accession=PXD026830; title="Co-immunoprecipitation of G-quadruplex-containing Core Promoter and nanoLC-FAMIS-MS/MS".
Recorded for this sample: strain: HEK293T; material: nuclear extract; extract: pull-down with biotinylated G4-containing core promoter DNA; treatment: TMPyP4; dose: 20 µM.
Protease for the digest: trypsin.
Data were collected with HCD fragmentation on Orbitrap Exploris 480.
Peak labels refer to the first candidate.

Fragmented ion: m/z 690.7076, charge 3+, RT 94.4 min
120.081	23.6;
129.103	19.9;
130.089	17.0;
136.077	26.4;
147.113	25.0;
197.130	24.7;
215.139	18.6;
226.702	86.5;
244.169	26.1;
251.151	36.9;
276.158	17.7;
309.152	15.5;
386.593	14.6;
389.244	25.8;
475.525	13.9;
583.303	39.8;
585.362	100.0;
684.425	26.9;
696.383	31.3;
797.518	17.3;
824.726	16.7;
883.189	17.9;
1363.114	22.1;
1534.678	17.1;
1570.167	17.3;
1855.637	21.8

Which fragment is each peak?
y(1) +K	147.113
y(2) +E	276.158
y(3) +I	389.244
y(5) +PV	585.362
y(6) +V	684.425
y(7) +L	797.518
b(2) +IH	251.151
b(5) +FGQ	583.303
b(6) +I	696.383
y(1)-H2O	129.103
internal VP	197.130
internal IT	215.139
imm. F	120.081

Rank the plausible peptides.
1. IHFGQITSNQM(ox)LVPVIEK - almost certain